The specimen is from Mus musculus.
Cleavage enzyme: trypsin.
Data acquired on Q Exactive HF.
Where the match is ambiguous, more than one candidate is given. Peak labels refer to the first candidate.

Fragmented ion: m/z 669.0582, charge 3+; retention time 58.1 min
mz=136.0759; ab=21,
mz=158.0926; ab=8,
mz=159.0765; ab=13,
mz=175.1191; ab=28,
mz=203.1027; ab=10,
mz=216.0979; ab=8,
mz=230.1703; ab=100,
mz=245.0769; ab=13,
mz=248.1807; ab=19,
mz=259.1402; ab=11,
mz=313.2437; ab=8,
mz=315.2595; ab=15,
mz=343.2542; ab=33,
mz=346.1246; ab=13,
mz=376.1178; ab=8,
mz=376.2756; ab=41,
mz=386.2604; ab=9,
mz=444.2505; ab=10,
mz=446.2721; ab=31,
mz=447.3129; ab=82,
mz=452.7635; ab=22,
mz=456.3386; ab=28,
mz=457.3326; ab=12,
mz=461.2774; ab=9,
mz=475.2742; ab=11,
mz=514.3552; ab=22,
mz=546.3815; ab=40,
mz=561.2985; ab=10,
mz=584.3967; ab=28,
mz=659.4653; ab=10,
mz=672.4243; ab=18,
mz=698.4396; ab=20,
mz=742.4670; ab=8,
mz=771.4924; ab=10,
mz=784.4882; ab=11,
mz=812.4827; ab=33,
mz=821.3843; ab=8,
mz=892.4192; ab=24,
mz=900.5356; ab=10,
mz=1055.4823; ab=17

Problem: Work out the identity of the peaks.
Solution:
b2 159.08
b3 216.10
tag ion 230.17
internal TED 346.12
y1 376.28
y2 447.31
internal GVK[TMT6plex] 514.36
y3 546.38
y4 659.47
b5 672.42
b6 771.49
b7 900.54

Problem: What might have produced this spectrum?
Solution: SAGVK[TMT6plex]VETTEDLVAK[TMT6plex]
Conf.: 99%
Alternative assignments: n/a